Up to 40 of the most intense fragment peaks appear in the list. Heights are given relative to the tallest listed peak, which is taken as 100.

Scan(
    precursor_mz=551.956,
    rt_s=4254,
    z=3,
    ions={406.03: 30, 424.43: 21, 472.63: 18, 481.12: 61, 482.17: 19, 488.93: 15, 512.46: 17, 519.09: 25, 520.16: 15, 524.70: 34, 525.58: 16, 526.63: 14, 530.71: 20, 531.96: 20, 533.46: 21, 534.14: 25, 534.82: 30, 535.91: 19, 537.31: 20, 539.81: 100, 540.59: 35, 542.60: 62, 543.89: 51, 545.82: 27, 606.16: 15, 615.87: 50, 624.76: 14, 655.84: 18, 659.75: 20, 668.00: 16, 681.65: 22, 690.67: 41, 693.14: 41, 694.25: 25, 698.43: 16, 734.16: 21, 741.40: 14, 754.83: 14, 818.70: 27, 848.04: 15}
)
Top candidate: TPM(ox)GGFLGALSSLSATK
P(correct): 80%
Could also be: none close
Observed mass: 1652.846 Da
Explained peaks: b10^2 at 481.12, b13-H2O^2 at 615.87, y7 at 693.14, b11^2 or y11^2 at 524.70, y4 at 406.03, y5 at 519.09, y6 at 606.16, b13^2 at 624.76

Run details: Cleaved with trypsin. Dissociation method: CID. Fragment m/z values are accurate only to about 0.5.